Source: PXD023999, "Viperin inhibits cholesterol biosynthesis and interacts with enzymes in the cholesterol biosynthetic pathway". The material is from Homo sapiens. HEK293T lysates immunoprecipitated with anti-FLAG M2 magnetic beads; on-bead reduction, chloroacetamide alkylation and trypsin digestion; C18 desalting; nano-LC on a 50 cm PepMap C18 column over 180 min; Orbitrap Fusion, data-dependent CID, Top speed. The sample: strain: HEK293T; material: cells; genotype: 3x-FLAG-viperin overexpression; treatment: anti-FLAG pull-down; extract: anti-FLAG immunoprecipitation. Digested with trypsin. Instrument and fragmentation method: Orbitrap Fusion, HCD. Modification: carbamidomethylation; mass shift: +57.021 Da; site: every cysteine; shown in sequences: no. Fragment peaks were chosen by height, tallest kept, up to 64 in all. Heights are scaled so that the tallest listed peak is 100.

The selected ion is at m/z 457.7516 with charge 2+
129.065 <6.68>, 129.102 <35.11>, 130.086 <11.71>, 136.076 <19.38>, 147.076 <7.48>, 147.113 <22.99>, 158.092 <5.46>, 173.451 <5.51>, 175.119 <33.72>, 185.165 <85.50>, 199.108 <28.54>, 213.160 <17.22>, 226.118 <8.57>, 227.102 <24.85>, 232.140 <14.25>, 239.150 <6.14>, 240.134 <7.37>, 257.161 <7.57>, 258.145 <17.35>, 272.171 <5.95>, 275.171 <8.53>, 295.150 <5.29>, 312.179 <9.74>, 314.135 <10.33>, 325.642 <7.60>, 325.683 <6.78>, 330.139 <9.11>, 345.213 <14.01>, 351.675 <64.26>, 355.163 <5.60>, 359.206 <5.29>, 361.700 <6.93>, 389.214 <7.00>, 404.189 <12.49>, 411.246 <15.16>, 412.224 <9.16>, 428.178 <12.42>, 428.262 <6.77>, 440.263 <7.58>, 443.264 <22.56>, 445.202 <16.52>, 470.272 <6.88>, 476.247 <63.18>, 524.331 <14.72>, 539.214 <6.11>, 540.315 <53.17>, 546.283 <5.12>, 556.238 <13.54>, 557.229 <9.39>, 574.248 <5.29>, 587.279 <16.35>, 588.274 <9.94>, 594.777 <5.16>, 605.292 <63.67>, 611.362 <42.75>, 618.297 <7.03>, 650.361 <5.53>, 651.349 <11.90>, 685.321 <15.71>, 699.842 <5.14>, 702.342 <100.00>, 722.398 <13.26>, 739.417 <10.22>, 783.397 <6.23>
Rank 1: LVPESNQK (secure)
Modifications: none
Chemical formula: C39H67N11O14
Monoisotopic mass: 913.4869 Da
Bond coverage: 6 of 7
Species: Homo sapiens
Observed mass: 913.489 Da
Termini: one end was not made by the enzyme
Matched peaks: 147.113 is y(1) +K | 275.171 is y(2) +Q | 389.214 is y(3) +N | 476.247 is y(4) +S | 605.292 is y(5) +E | 702.342 is y(6) +P | 351.675 is y(6)++ | 213.160 is b(2) +LV | 129.102 is y(1)-H2O | 130.086 is y(1)-NH3 | 257.161 is y(2)-H2O | 258.145 is y(2)-NH3 | 587.279 is y(5)-H2O | 685.321 is y(6)-NH3 | 783.397 is y(7)-H2O | 185.165 is a(2) | 199.108 is int(PE-CO) | 227.102 is int(PE) | 314.135 is int(PES) | 330.139 is int(SNQ) | 428.178 is int(PESN) | 556.238 is int(PESNQ)